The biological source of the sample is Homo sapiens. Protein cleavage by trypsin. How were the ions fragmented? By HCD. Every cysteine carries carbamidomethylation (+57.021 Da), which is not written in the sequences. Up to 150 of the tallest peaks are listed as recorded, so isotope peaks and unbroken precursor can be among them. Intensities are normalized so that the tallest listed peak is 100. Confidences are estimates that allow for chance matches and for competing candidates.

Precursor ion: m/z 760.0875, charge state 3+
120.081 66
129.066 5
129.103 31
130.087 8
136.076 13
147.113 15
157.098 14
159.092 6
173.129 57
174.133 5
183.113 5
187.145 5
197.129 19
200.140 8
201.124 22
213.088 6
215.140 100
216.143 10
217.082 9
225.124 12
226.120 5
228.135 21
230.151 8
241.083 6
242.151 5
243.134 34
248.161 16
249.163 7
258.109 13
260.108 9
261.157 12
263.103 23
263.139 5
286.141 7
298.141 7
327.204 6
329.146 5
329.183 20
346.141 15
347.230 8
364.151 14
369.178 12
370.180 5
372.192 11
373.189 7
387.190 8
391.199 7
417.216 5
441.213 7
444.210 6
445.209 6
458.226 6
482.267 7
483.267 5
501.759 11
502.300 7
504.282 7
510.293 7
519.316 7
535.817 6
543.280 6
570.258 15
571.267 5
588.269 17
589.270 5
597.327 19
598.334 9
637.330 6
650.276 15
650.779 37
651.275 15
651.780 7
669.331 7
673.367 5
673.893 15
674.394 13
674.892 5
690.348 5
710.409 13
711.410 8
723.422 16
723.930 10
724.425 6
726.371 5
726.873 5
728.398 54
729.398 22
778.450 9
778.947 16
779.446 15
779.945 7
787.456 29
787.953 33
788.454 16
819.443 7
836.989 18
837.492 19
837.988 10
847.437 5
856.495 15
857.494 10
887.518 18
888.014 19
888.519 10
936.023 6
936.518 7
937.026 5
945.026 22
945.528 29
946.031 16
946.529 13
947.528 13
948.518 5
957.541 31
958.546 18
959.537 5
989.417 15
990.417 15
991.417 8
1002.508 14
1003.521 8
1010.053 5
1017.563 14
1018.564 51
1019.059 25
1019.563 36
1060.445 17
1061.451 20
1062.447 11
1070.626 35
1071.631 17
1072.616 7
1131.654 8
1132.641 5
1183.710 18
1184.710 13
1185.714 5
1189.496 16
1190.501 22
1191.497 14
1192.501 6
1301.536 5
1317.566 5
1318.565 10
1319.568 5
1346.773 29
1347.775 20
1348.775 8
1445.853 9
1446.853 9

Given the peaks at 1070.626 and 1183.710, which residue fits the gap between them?
Peak-to-peak difference 113.084; matches leucine or isoleucine (L/I), residue mass 113.084.

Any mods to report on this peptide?
No, there is none to report.

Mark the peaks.
147.113 -> y1 +K; 261.157 -> y2 +N; 502.300 -> y4 +LQ; 728.398 -> y6 +PE; 856.495 -> y7 +K; 957.541 -> y8 +T; 1070.626 -> y9 +I; 535.817 -> y9++; 1183.710 -> y10 +I; 1346.773 -> y11 +Y; 673.893 -> y11++; 1445.853 -> y12 +V; 723.422 -> y12++; 787.456 -> y13++ +Q; 836.989 -> y14++ +V; 887.518 -> y15++ +T; 945.026 -> y16++ +D; 1018.564 -> y17++ +F; 243.134 -> b2 +EL; 945.528 -> b16++; 129.103 -> y1-H2O; 130.087 -> y1-NH3; 778.450 -> y13-H2O++; 778.947 -> y13-NH3++; 936.023 -> y16-H2O++; 1010.053 -> y17-NH3++; 225.124 -> b2-H2O; 372.192 -> b3-H2O; 588.269 -> b5-H2O; 215.140 -> a2; 173.129 -> int TV-CO; 183.113 -> int TV-H2O; 200.140 -> int VQ-CO; 201.124 -> int TV; 217.082 -> int DT; 228.135 -> int VQ; 230.151 -> int TK; 242.151 -> int LQ; 263.103 -> int FD; 263.139 -> int VY; 327.204 -> int VQV; 329.183 -> int TVQ; 346.141 -> int FDT-H2O; 364.151 -> int FDT; 391.199 -> int QVY; 444.210 -> int DTVQ; 504.282 -> int QVYI; 120.081 -> Imm-F; 136.076 -> Imm-Y; 174.133 -> int TV-CO M+1; 216.143 -> a2 M+1; 589.270 -> b5-H2O M+1; 674.394 -> y11++ M+1; 674.892 -> y11++ M+2; 723.930 -> y12++ M+1; 729.398 -> y6 M+1; 779.446 -> y13-NH3++ M+1; 779.945 -> y13-NH3++ M+2; 787.953 -> y13++ M+1; 788.454 -> y13++ M+2; 837.492 -> y14++ M+1; 837.988 -> y14++ M+2; 857.494 -> y7 M+1; 888.014 -> y15++ M+1; 888.519 -> y15++ M+2; 936.518 -> y16-H2O++ M+1; 937.026 -> y16-H2O++ M+2; 946.031 -> b16++ M+1; 946.529 -> b16++ M+2; 958.546 -> y8 M+1; 1019.059 -> y17++ M+1; 1019.563 -> y17++ M+2; 1071.631 -> y9 M+1; 1184.710 -> y10 M+1; 1185.714 -> y10 M+2; 1347.775 -> y11 M+1; 1348.775 -> y11 M+2; 1446.853 -> y12 M+1

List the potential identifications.
ELFDTVQVYIITKPELQNK, 0.99

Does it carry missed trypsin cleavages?
None present.

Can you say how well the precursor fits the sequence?
Theoretical m/z = 760.0825, thus error = +6.6 ppm.

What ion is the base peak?
The ion a2 accounts for m/z 215.140: the first 2 residues (EL), charge 1+, minus CO.